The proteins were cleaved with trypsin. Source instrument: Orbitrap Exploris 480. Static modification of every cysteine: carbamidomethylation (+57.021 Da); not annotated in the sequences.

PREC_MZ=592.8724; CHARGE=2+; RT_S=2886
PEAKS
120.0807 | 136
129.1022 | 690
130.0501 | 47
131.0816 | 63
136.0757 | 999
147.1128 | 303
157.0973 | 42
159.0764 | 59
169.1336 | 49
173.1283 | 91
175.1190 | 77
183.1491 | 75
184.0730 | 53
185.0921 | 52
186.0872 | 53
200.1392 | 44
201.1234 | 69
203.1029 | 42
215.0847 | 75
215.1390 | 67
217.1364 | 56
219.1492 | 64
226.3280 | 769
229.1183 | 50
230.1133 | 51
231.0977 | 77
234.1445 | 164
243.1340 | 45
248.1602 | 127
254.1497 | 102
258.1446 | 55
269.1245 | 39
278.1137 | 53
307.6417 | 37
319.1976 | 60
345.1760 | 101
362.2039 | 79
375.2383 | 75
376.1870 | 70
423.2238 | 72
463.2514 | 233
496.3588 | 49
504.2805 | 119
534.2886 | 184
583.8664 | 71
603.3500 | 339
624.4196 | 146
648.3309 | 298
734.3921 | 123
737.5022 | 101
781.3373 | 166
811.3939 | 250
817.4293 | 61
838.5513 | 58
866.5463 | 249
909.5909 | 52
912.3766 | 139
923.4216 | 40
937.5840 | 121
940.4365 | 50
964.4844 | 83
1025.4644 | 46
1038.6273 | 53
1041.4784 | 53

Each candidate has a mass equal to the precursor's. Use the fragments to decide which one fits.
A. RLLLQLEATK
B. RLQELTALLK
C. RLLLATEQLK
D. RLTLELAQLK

Option A: RLLLQLEATK. b and y ions with a match: 9 for A, 2 for B, 3 for C and 2 for D.

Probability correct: 99%
Fragment matches: 129.10 y1-H2O; 147.11 y1; 248.16 y2; 319.20 y3; 496.36 b4; 583.87 parent-H2O 2+; 624.42 b5; 737.50 b6; 838.55 a7; 866.55 b7; 909.59 a8; 937.58 b8; 1038.63 b9
Apparently also in the isolation window: KFVEVMTEYNATQSK (3+, m/z 592.29): 234.14 y2; 362.20 y3; 375.24 b3; 463.25 y4; 504.28 b4; 534.29 y5; 603.35 b5; 648.33 y6; 734.39 b6; 811.39 y7; 940.44 y8; 964.48 b8; 1041.48 y9